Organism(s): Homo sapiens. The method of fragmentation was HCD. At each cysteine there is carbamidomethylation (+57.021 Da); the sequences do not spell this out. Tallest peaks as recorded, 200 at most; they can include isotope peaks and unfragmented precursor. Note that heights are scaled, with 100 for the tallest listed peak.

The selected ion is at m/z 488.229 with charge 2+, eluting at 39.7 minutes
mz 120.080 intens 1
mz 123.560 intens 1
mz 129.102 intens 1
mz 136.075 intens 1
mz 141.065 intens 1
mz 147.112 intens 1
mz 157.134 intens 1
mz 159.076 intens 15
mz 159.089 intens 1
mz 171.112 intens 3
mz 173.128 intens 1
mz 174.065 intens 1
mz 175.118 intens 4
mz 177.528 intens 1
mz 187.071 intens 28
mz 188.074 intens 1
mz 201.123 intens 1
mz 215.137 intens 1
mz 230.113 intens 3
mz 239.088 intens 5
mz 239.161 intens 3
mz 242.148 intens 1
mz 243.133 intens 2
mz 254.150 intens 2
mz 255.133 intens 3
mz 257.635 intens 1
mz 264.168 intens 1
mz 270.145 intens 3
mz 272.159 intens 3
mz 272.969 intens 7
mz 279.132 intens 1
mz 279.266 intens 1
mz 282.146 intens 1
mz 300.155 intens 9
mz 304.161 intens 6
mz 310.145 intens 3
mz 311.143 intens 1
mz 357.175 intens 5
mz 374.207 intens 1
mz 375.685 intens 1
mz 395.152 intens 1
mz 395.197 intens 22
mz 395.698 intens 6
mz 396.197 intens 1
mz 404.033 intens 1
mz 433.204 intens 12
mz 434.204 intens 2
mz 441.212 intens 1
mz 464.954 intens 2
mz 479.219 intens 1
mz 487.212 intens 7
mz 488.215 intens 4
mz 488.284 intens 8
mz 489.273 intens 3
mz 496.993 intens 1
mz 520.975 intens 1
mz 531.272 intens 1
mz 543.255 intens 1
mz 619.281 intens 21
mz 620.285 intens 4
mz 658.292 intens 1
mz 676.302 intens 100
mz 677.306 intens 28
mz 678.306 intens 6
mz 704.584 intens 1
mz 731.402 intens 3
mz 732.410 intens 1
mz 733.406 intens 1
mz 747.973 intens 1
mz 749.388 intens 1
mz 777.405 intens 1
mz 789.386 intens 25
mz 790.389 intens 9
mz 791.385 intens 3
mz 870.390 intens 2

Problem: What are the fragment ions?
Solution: 159.08 (a2), 159.09 (Imm-W), 171.11 (internal-LG), 175.12 (y1), 187.07 (b2), 188.07 (b2 isotope), 242.15 (internal-ALG), 272.16 (a3), 282.15 (b3-H2O), 300.16 (b3), 304.16 (y2), 310.15 (y4(2+)), 357.18 (b4), 395.20 (y6(2+)), 395.70 (y6(2+) isotope), 396.20 (y6(2+) 2nd isotope), 433.20 (y3), 434.20 (y3 isotope), 479.22 (parent-H2O(2+)), 543.26 (b5), 619.28 (y4), 620.29 (y4 isotope), 658.29 (y5-H2O), 676.30 (y5), 677.31 (y5 isotope), 678.31 (y5 2nd isotope), 789.39 (y6), 790.39 (y6 isotope)

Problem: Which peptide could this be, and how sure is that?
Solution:
* DALGWEER (0.99)

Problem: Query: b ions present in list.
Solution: b2, b3, b4 and b5.

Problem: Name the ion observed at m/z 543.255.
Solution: Ion b5 is the peak at m/z 543.255: the first 5 residues (DALGW), charge 1+.

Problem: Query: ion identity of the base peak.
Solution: The ion observed at m/z 676.302 is y5. It represents the last 5 residues (GWEER), charge 1+.

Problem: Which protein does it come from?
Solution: 4'-phosphopantetheine phosphatase (PANK4, Q9NVE7), residues 546 to 553.